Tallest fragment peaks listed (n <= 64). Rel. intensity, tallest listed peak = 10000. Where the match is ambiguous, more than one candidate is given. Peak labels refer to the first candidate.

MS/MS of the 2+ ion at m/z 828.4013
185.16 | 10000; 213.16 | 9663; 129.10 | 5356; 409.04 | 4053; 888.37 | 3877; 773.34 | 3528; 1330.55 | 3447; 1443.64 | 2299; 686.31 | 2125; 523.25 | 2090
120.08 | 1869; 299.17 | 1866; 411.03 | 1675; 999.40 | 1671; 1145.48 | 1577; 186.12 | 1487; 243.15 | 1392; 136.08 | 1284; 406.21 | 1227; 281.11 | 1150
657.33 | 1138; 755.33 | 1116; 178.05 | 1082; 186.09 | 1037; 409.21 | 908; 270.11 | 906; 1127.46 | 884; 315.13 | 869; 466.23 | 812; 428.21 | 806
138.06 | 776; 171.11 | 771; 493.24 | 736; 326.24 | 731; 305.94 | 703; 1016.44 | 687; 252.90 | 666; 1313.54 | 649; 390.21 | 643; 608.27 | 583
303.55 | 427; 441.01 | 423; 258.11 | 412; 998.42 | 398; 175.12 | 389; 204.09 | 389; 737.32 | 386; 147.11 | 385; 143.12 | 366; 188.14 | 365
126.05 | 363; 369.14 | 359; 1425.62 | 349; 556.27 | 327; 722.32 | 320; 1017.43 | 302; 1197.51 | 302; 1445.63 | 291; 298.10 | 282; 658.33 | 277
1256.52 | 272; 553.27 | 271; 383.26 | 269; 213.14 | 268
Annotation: 120.08: immonium F, 136.08: immonium Y, 143.12: internal LG-CO, 171.11: internal LG, 185.16: a(2), 186.09: internal GQ, 186.12: internal GK, 213.16: b(2), 243.15: internal GGK, 258.11: internal QE, 281.11: y(2), 299.17: internal LGQ, 315.13: internal GQE, 326.24: b(3), 383.26: b(4), 390.21: internal GGKF, 406.21: internal YGGK, 409.21: y(3), 428.21: internal LGQE, 466.23: y(4), 523.25: y(5), 686.31: y(6), 722.32: y(13)++, 755.33: y(7)-H2O, 773.34: y(7), 888.37: y(8), 998.42: y(9)-H2O, 999.40: y(9)-NH3, 1016.44: y(9), 1127.46: y(10)-H2O, 1145.48: y(10), 1313.54: y(12)-NH3, 1330.55: y(12), 1425.62: y(13)-H2O, 1443.64: y(13)
Sequences that fit:
1. IVLGQEQDSYGGKFD, high, 99%
Modifications: none
Theoretical neutral mass: 1654.7839 Da
Explained intensity: 72%
Bonds covered: 12 of 14
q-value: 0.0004
Protein's organism: Homo sapiens

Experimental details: The origin of the sample is Homo sapiens. Conditions of this sample: material: aortic valve leaflet; extract: 4 M guanidine hydrochloride extract (core matrisome), deglycosylated. Digestion enzyme: trypsin. The measurements used Q Exactive HF as the mass spectrometer and HCD for fragmentation.